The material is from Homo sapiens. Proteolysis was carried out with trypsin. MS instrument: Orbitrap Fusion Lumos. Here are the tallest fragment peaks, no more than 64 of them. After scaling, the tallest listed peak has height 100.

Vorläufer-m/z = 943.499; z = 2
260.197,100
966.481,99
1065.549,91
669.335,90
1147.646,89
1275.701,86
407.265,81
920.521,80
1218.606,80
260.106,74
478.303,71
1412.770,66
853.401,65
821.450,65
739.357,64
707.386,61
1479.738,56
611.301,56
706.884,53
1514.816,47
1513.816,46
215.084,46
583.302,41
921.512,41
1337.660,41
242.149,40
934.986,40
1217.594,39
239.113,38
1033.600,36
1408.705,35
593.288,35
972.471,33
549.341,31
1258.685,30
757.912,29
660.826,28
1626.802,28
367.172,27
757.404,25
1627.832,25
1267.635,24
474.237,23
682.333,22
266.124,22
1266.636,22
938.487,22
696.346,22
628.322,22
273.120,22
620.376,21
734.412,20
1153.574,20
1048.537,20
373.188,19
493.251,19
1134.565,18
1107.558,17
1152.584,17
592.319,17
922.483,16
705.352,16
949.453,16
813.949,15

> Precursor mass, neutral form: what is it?
With 1.00728 as the proton mass, (m/z − 1.00728) × 2 = 1884.983 Da.

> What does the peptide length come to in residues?
It has 18 residues.

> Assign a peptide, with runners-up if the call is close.
GAMITHQNIVSNAAAFLK
Assignment confidence: confident, 99%

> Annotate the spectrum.
y2 at 260.197, y3 at 407.265, y4 at 478.303, y5 at 549.341, y6 at 620.376, y7 at 734.412, y8 at 821.450, y9 at 920.521, y10 at 1033.600, y11 at 1147.646, y12 at 1275.701, y13 at 1412.770, y13(2+) at 706.884, y14 at 1513.816, y14(2+) at 757.404, y15(2+) at 813.949, b3 at 260.106, b4 at 373.188, b5 at 474.237, b6 at 611.301, b7 at 739.357, b8 at 853.401, b9 at 966.481, b10 at 1065.549, b11 at 1152.584, b12 at 1266.636, b13 at 1337.660, b13(2+) at 669.335, b14 at 1408.705, b15 at 1479.738, b16 at 1626.802, y12-NH3 at 1258.685, b6-H2O at 593.288, b9-NH3 at 949.453, b10-NH3 at 1048.537, b11-H2O at 1134.565, b13-NH3(2+) at 660.826, b14-NH3(2+) at 696.346, a6 at 583.302, a9 at 938.487, parent-NH3(2+) at 934.986, int. TH at 239.113, int. HQ at 266.124, int. SNA at 273.120, int. THQ at 367.172, int. HQNI at 493.251, y13(2+) M+1 at 707.386, y14(2+) M+1 at 757.912, b12 M+1 at 1267.635, y14 M+1 at 1514.816

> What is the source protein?
Long-chain-fatty-acid--CoA ligase 5 (ACSL5, Q9ULC5), residues 270 to 287.

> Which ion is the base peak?
Identity of m/z 260.197: y2 - the last 2 residues (LK), charge 1+.